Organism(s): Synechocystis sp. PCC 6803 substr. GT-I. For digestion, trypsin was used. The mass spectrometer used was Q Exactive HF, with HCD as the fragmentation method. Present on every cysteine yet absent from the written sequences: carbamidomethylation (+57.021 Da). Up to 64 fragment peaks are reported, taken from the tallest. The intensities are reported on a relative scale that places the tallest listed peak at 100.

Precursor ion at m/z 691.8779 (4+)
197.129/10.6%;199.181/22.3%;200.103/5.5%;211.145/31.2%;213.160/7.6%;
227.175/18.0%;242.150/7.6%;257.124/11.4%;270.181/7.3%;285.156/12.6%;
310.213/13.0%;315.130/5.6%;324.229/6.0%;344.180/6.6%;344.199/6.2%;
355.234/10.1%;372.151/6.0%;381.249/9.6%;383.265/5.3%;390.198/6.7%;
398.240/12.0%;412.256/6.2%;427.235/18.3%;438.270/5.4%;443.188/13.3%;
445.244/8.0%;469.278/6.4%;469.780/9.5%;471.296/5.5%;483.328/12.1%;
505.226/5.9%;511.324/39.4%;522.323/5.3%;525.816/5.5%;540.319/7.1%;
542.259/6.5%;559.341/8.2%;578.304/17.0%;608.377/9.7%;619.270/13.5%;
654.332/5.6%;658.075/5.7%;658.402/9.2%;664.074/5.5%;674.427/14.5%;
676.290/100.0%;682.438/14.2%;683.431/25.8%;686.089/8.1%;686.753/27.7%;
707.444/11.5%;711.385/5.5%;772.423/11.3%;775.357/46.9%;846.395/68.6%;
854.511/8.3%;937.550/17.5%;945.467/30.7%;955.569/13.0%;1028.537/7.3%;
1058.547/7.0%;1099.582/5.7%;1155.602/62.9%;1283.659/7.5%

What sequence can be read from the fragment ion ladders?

Precursor record: m/z 691.8779 | charge 4+ | neutral mass 2763.482 Da.

The y-ion series, read from the C-terminus, with a start of 19.018 (water plus a proton):
y ion 390.198: +371.180 = a gap of unknown composition
y ion 505.226: +115.028 = D
y ion 619.270: +114.044 = N
y ion 676.290: +57.020 = G
y ion 775.357: +99.067 = V
y ion 846.395: +71.038 = A
y ion 945.467: +99.072 = V
y ion 1058.547: +113.080 = L/I
y ion 1155.602: +97.055 = P
y ion 1283.659: +128.057 = a gap, perhaps Q, or A + G
Intact peptide (MH+) less the final y ion: 1480.83 = a gap of unknown composition

Reading the b ions from the N-terminus, with a proton (1.007) as the start:
b2 227.175: +226.168 = maybe L/I + L/I
b3 355.234: +128.059 = Q
b4 412.256: +57.022 = G
b5 511.324: +99.068 = V
b6 608.377: +97.053 = P
b7 707.444: +99.067 = V
b8 854.511: +147.067 = F
b9 955.569: +101.058 = T

The complement of y 1283.659 lies 526.27 from b 955.569: a gap of unknown composition

Reading, N- to C-terminus: {226.168}QGVPVFT{526.27}{128.057}PLVAVGND{371.180} (unresolved stretches are given as masses). Mass does not tell L from I, so L stands for either.

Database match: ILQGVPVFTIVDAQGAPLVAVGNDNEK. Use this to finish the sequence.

The gap of 226.168 is IL, calculated 226.168.
The gap of 526.27 is IVDAQ, calculated 526.275.
The gap of 128.057 is GA, calculated 128.059.
The gap of 371.180 is NEK, calculated 371.180.
Whole peptide: calculated 2763.481 Da, measured 2763.482.

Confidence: 99%
Explained peaks: {"390.20": "y3 +NEK", "505.23": "y4 +D", "619.27": "y5 +N", "676.29": "y6 +G", "775.36": "y7 +V", "846.40": "y8 +A", "945.47": "y9 +V", "1058.55": "y10 +L", "1155.60": "y11 +P", "578.30": "y11(2+)", "1283.66": "y13 +GA", "227.18": "b2 +IL", "355.23": "b3 +Q", "412.26": "b4 +G", "511.32": "b5 +V", "608.38": "b6 +P", "707.44": "b7 +V", "854.51": "b8 +F", "955.57": "b9 +T", "937.55": "b9-H2O", "199.18": "a2", "483.33": "a5", "197.13": "internal VP", "200.10": "internal AQ", "211.15": "internal PL", "213.16": "internal IV", "242.15": "internal LQ", "257.12": "internal AQG", "270.18": "internal VAV", "285.16": "internal QGV", "310.21": "internal PLV", "315.13": "internal DAQ", "344.20": "internal PVF", "372.15": "internal DAQG", "381.25": "internal APLV", "383.27": "internal LVAV", "398.24": "internal LQGV", "445.24": "internal PVFT"}